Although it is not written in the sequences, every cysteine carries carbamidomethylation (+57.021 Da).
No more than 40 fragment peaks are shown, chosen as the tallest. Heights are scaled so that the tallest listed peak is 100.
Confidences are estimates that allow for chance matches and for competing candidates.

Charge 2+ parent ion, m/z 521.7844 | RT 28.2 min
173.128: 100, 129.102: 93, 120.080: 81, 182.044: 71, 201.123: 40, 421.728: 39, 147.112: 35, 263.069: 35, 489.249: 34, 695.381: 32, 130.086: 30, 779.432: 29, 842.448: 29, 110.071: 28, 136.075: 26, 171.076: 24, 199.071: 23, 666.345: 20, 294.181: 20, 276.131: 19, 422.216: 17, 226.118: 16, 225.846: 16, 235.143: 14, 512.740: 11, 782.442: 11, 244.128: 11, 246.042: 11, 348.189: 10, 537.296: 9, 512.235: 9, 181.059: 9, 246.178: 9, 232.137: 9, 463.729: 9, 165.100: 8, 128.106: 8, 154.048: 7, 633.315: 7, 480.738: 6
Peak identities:
| m/z | ion |
|---|---|
| 147.112 | y1 |
| 246.178 | y2 |
| 695.381 | y6 |
| 842.448 | y7 |
| 421.728 | y7^2 |
| 201.123 | b2 |
| 348.189 | b3 |
| 129.102 | y1-H2O |
| 130.086 | y1-NH3 |
| 173.128 | a2 |
| 110.071 | immonium H |
| 120.080 | immonium F |
Putative peptide: TVFPNHTVK
Assignment confidence: 99%
Mods: none
Monoisotopic mass: 1041.5607 Da
Mass error: -6.2 ppm
Intensity explained: 52%
Bonds covered: 4 of 8
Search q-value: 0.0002
Protein's organism: Homo sapiens

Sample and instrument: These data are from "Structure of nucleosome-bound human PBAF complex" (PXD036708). Organism of origin: Homo sapiens. Conditions of this sample: strain: Expi293F; material: purified recombinant PBAF complex bound to acetylated nucleosome; treatment: DSS cross-linking with ADP-BeF3. The sample was digested using trypsin. The measurements used Q Exactive as the mass spectrometer and HCD for fragmentation.